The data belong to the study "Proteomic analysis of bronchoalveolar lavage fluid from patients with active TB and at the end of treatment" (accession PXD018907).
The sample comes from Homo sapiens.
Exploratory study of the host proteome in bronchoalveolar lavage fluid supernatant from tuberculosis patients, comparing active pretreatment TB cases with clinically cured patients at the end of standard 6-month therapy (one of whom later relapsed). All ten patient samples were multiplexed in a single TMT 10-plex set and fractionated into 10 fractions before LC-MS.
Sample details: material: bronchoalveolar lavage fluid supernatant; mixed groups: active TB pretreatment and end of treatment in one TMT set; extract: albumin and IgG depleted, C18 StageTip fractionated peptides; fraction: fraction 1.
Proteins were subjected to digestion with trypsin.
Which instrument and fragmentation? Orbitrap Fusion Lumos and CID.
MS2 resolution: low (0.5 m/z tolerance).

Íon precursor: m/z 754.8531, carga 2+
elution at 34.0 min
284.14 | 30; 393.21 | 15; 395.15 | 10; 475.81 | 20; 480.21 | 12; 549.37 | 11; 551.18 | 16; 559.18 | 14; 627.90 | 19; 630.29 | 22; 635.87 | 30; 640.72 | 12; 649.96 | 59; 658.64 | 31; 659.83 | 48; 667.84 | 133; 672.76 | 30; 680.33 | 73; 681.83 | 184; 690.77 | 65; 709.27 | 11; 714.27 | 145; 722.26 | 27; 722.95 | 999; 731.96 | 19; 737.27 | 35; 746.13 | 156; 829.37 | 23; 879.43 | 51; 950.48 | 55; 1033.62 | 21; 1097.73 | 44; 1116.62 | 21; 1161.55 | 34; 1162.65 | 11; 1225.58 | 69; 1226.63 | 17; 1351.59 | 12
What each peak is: 284.14 [y2] | 393.21 [b1] | 630.29 [y5] | 680.33 [b4] | 681.83 [b10(2+)] | 746.13 [precursor-H2O(2+)] | 829.37 [y7] | 879.43 [b6] | 950.48 [b7] | 1116.62 [y10] | 1225.58 [b9] | 1226.63 [b9 isotope]
Candidate sequences:
#1 (tmt)-YSAEAQAM(ox)QHQ	99%
PTMs: a TMT 6/10/11-plex tag on the N-terminus and oxidation on M8; Chemical formula: C60[13C]4H98N17[15N]O22S; Precursor error: -0.8 ppm; Intensity explained: 28%; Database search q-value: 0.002; From protein: Mucin-5B (MUC5B, Q9HC84); Residues: 5691-5701; Measured neutral mass: 1507.692 Da; Termini: one end was not made by the enzyme